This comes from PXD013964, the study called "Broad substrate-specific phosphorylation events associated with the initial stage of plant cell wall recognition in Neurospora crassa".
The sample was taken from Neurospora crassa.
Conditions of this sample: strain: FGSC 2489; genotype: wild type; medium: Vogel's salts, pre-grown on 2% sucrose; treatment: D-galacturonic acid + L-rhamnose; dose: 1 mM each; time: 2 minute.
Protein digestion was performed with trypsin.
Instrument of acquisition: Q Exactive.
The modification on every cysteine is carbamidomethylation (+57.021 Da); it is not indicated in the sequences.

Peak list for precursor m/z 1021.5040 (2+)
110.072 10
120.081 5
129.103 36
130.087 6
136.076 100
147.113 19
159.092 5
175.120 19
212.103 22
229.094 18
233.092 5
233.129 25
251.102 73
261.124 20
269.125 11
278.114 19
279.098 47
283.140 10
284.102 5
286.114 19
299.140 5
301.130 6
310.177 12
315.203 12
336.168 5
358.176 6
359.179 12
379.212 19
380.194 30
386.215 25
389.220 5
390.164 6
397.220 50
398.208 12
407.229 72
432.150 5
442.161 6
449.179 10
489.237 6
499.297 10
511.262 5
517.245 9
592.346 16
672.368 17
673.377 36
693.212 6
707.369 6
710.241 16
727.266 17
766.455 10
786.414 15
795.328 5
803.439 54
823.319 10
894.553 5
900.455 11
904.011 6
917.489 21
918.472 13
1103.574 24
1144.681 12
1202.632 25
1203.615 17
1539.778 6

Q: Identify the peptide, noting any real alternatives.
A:
- DYYNNGIVWNPNGKPYK, fairly high

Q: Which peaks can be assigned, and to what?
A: 129.103 is y1-H2O, 130.087 is y1-NH3, 136.076 is imm. Y, 147.113 is y1, 159.092 is imm. W, 212.103 is int NP, 229.094 is int NN, 233.129 is int PY-CO, 251.102 is a2, 261.124 is int PY, 269.125 is int PNG, 278.114 is int YN, 279.098 is b2, 286.114 is int NNG, 301.130 is int WN, 310.177 is y2, 389.220 is y3-H2O, 397.220 is int PNGK, 407.229 is y3, 442.161 is b3, 449.179 is int YNNG, 592.346 is y5, 710.241 is b6-NH3, 727.266 is b6, 786.414 is y7-NH3, 803.439 is y7, 823.319 is b7-NH3, 900.455 is y8-NH3, 917.489 is y8, 1103.574 is y9, 1202.632 is y10

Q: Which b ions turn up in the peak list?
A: b2, b3 and b6.

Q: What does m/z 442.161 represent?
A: For m/z 442.161, the assignment is b3: the first 3 residues (DYY), charge 1+.

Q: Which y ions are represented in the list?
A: y1, y2, y3, y5, y7, y8, y9 and y10.

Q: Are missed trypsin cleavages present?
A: No, none.